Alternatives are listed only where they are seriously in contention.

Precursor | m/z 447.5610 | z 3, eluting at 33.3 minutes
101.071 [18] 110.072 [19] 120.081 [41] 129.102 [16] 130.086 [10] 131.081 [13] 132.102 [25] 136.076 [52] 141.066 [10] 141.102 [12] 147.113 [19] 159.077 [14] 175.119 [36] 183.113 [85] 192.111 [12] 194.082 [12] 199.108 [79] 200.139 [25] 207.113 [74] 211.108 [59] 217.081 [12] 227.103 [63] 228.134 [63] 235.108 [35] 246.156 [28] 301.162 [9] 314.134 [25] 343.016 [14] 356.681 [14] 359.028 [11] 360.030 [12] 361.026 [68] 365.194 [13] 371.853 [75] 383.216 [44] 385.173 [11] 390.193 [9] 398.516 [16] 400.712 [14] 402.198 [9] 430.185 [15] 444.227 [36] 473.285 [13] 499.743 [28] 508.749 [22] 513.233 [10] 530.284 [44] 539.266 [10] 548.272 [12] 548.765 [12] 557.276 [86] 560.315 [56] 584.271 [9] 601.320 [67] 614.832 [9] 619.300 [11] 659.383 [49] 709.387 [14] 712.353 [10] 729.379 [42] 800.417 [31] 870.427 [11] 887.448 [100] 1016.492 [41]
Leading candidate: LNPESAQAFHAR (very high)
Modified residues: none
Chemical formula: C58H89N19O18
Calculated monoisotopic mass: 1339.6633 Da
Residues whose order the peaks leave open: L1-N2
Annotation: {"887.448": "y8", "557.276": "y10^2", "199.108": "internal PE-CO", "371.853": "y10^3", "601.320": "y5", "227.103": "internal PE", "228.134": "b2", "211.108": "b2-NH3", "530.284": "y4", "383.216": "y3", "729.379": "y6", "1016.492": "y9", "120.081": "imm. F", "444.227": "y8^2", "175.119": "y1", "800.417": "y7", "499.743": "y9-H2O^2", "246.156": "y2", "314.134": "internal PES", "200.139": "a2", "508.749": "y9^2", "110.072": "imm. H", "101.071": "imm. Q", "159.077": "internal SA", "356.681": "y6-NH3^2", "400.712": "y7^2", "131.081": "internal SA-CO", "365.194": "y6^2", "548.765": "y10-NH3^2", "192.111": "y3^2", "217.081": "internal ES", "385.173": "internal PESA", "870.427": "y8-NH3", "712.353": "y6-NH3", "141.066": "internal SA-H2O", "513.233": "internal PESAQ", "584.271": "internal PESAQA", "301.162": "y5^2"}

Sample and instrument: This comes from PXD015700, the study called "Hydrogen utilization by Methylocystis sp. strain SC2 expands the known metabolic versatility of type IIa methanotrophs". The biological source of the sample is Methylocystis hydrogenophila. Sample conditions: strain: SC2; material: cells. The peptides come from proteins digested with trypsin. Acquisition was done on Q Exactive.